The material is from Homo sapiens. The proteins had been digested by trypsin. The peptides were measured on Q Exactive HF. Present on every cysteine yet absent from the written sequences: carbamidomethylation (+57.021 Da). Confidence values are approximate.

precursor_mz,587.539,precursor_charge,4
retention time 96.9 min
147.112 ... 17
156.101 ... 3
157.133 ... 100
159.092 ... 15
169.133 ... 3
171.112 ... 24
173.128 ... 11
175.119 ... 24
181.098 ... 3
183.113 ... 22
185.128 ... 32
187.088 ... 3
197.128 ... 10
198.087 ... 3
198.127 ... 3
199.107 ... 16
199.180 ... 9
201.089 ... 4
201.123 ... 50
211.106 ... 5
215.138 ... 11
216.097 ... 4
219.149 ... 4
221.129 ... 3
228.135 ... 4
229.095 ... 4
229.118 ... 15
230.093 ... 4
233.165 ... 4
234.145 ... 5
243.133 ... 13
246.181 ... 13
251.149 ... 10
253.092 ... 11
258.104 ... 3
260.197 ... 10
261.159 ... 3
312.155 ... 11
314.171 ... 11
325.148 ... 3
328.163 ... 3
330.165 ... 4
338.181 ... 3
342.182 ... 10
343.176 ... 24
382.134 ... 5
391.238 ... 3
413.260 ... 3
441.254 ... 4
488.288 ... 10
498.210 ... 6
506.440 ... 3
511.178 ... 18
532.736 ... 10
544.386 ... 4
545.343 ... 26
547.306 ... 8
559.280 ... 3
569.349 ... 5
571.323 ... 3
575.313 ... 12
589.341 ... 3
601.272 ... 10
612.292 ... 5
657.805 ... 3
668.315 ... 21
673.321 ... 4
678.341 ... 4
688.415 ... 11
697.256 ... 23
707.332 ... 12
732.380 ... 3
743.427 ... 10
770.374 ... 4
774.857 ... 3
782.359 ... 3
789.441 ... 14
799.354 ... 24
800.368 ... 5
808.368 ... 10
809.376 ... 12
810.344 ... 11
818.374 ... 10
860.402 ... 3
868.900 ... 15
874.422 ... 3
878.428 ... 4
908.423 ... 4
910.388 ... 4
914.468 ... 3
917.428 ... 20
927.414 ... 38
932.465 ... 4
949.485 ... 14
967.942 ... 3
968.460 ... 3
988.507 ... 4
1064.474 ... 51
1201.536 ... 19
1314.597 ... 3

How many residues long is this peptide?
Residues: 20.

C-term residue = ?
R = arginine.

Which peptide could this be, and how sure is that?
#1 ALEVTPTSSFLHHQMGLCYR | 99%

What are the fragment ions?
175.119 (y_1); 338.181 (y_2); 498.210 (y_3); 668.315 (y_5); 799.354 (y_6); 927.414 (y_7); 1064.474 (y_8); 532.736 (y_8++); 1201.536 (y_9); 601.272 (y_9++); 1314.597 (y_10); 657.805 (y_10++); 774.857 (y_12++); 818.374 (y_13++); 868.900 (y_14++); 917.428 (y_15++); 967.942 (y_16++); 185.128 (b_2); 314.171 (b_3); 910.388 (y_7-NH3); 809.376 (y_13-H2O++); 908.423 (y_15-H2O++); 860.402 (b_16-NH3++); 157.133 (a_2); 312.155 (int EVT-H2O); 330.165 (int EVT)

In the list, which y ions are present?
y1, y2, y3, y5, y6, y7, y8, y9, y10, y12, y13, y14, y15 and y16.